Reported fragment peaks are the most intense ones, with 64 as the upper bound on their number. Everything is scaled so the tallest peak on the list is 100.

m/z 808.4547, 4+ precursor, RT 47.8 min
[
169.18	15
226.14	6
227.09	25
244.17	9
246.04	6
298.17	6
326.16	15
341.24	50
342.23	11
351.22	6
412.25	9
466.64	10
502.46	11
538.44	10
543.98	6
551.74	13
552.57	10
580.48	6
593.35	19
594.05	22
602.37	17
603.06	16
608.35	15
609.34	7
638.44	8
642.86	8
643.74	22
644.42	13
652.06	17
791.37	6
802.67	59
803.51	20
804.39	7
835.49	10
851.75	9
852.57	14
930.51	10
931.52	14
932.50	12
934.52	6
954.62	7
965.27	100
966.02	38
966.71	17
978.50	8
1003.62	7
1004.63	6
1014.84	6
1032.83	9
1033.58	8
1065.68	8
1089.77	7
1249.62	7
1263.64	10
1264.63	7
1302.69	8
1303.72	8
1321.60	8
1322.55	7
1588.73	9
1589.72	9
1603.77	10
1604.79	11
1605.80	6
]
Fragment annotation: 244.17 y2; 341.24 y3; 412.25 y4; 608.35 y6; 978.50 y9; 1249.62 y12; 1603.77 y15; 802.67 y15 2+; 851.75 y16 2+; 965.27 y18 2+; 643.74 y18 3+; 1014.84 y19 2+; 169.18 b2; 538.44 b5; 835.49 b8; 466.64 b9 2+; 1003.62 b10; 502.46 b10 2+; 551.74 b11 2+; 602.37 b12 2+; 1302.69 b13; 652.06 b13 2+; 226.14 y2-H2O; 227.09 y2-NH3; 1089.77 y10-H2O; 609.34 y6 iso1; 1303.72 b13 iso1; 1604.79 y15 iso1
Putative IDs:
1. APIKKPEAPAVTVPEVPQEAAEKEIPVAPPK (confidence 0.99)
Modifications: none
Calculated monoisotopic mass: 3229.7962 Da
Error: -2.0 ppm
Bond coverage: 16 of 30
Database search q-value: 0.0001
Protein: Isoform 12 of Titin (TTN, Q8WZ42-12)
Taxon: Homo sapiens
Precursor neutral mass: 3229.790 Da
Residues the ladder does not order: A1-P2, I3-K5, P6-A8, P14-E15, P17-E19, A20-E22, K23-I25, P26-V27, P30-K31

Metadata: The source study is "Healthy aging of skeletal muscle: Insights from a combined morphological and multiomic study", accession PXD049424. Species: Homo sapiens. Digestion of the proteins employed trypsin. For these measurements the instrument was Orbitrap Fusion Lumos and fragmentation was done by HCD. Fragment m/z values are accurate only to about 0.5.